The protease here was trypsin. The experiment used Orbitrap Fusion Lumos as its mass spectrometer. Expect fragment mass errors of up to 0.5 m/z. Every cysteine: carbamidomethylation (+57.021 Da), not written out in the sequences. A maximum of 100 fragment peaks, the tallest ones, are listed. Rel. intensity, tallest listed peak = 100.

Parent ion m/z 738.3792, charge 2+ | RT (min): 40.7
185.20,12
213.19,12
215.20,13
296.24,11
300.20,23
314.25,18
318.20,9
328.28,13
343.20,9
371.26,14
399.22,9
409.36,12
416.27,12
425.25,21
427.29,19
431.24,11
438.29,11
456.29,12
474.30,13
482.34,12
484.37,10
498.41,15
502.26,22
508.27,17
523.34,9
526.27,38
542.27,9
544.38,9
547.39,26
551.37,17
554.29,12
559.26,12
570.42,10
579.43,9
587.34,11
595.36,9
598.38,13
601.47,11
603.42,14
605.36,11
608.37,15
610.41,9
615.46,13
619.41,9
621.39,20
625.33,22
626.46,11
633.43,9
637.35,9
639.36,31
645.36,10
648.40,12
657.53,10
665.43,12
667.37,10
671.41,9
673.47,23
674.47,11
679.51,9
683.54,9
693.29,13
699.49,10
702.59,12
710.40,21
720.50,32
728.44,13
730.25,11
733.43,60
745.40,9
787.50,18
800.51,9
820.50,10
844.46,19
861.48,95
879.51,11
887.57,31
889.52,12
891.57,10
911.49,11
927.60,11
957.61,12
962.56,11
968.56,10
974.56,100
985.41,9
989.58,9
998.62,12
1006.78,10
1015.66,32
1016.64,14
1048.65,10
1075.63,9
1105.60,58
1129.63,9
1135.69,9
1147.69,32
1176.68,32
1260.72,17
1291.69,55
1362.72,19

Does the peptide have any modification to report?
No.

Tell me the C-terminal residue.
R, that is, arginine.

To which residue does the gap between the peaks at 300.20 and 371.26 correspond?
Gap of 71.06 observed, consistent with residue mass 71.04 for alanine (A).

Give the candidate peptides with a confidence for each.
- LADAMLQWMQLR [very strong]

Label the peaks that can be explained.
185.20 is b2, 300.20 is b3, 343.20 is a4, 371.26 is b4, 416.27 is y3, 431.24 is y6++, 474.30 is a5, 502.26 is b5, 547.39 is y4, 733.43 is y5, 844.46 is y6-NH3, 861.48 is y6, 911.49 is b8-H2O, 974.56 is y7, 1105.60 is y8, 1176.68 is y9, 1291.69 is y10, 1362.72 is y11

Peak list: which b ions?
b2, b3, b4 and b5.